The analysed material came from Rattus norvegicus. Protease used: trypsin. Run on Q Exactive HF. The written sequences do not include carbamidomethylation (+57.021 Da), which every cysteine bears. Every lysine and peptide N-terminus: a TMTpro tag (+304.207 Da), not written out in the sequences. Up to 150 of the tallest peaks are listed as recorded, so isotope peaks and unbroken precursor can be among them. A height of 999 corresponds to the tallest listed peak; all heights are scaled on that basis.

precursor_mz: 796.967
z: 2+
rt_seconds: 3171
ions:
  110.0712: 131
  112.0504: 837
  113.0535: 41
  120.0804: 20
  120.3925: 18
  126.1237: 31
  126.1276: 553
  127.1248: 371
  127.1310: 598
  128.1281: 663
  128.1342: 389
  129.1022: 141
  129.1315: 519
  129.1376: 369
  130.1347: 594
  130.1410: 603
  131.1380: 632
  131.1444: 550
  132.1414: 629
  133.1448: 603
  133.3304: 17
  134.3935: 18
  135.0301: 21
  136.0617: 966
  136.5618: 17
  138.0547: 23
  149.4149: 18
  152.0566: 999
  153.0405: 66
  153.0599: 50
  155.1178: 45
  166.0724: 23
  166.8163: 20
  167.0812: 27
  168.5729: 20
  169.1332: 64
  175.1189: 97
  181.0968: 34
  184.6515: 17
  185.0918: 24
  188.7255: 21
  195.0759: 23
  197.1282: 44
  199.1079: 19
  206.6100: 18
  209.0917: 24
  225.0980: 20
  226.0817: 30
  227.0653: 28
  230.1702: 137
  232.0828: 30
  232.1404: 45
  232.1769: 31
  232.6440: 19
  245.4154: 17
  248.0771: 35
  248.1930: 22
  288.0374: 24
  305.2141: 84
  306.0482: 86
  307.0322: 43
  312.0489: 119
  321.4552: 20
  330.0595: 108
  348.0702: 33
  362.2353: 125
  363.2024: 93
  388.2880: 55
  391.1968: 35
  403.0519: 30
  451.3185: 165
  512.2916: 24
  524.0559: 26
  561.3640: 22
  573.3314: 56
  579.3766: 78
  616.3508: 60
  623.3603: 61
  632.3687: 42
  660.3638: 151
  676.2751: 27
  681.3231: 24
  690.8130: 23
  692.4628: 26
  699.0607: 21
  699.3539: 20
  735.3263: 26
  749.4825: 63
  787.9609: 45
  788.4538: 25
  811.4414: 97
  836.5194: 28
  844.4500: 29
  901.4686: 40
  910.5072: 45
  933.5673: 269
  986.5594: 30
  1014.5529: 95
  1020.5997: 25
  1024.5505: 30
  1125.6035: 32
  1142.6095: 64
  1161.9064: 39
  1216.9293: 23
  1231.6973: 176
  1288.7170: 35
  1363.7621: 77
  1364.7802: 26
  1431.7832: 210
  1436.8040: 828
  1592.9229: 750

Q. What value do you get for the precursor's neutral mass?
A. Neutral mass = 2 × (m/z − 1.00728) = 1591.919 Da.

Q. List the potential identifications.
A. GPGGSPSGLQK
Confidence: secure, 99%

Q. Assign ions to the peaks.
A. 126.1237 = reporter ion | 126.1276 = reporter ion | 127.1248 = reporter ion | 127.1310 = reporter ion | 128.1281 = reporter ion | 128.1342 = reporter ion | 129.1315 = reporter ion | 129.1376 = reporter ion | 130.1347 = reporter ion | 130.1410 = reporter ion | 131.1380 = reporter ion | 131.1444 = reporter ion | 132.1414 = reporter ion | 133.1448 = reporter ion | 305.2141 = intact tag | 362.2353 = b1 | 451.3185 = y1 | 561.3640 = y2-18 | 573.3314 = b4 | 579.3766 = y2 | 616.3508 = y10^2+ | 632.3687 = a5 | 660.3638 = b5 | 692.4628 = y3 | 749.4825 = y4 | 787.9609 = parent-18^2+ | 836.5194 = y5 | 844.4500 = b7 | 901.4686 = b8 | 933.5673 = y6 | 986.5594 = a9 | 1014.5529 = b9 | 1020.5997 = y7 | 1142.6095 = b10 | 1231.6973 = y10 | 1592.9229 = parent

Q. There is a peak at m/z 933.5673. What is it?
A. m/z 933.5673 represents y6, namely the last 6 residues (PSGLQK), charge 1+.

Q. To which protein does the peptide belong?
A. Protein phosphatase 1 regulatory subunit 14A (Ppp1r14a, Q99MC0), residues 22 to 32.

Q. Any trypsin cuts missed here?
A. No missed sites.